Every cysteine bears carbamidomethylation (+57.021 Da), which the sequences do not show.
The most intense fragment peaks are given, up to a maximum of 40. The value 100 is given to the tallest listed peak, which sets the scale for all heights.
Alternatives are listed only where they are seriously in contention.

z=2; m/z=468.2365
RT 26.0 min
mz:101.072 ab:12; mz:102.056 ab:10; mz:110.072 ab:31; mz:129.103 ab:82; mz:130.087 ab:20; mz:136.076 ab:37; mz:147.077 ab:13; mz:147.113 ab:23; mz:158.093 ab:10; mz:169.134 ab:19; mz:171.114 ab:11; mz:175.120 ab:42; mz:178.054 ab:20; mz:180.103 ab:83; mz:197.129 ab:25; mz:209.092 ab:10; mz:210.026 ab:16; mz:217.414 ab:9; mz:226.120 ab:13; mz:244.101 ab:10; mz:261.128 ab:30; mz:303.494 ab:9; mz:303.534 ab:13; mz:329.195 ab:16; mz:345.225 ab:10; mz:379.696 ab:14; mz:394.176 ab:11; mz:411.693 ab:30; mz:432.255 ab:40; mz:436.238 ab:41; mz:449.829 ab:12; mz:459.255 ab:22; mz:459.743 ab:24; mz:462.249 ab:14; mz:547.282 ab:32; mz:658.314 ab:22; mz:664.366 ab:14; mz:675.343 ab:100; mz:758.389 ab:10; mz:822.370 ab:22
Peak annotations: Q immonium = 101.07, y1-17 = 158.09, y1 = 175.12, b2-64 = 197.13, b2 = 261.13, y3 = 345.23, y7-64^2 = 379.70, y7^2 = 411.69, y4 = 432.26, parent-64^2 = 436.24, y5 = 547.28, y6-17 = 658.31, y6 = 675.34, y7 = 822.37
Ranked matches:
1) LM[Oxidation]QDSGLR (secure, 99%)
Modifications: oxidation on M2
Formula: C37H66N12O14S
Calculated mass: 934.4542 Da
Error: +4.5 ppm
Bonds covered: 6 of 7
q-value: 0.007
Precursor neutral mass: 934.458 Da

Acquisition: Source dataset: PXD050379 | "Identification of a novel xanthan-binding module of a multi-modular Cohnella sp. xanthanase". The biological source of the sample is Cohnella sp. The sample: strain: 56 VKM B-36720; genome: JAZDQE000000000; material: culture supernatant (secretome); extract: in-gel tryptic digest. Digest: trypsin. MS instrument: Q Exactive HF | fragmentation: HCD.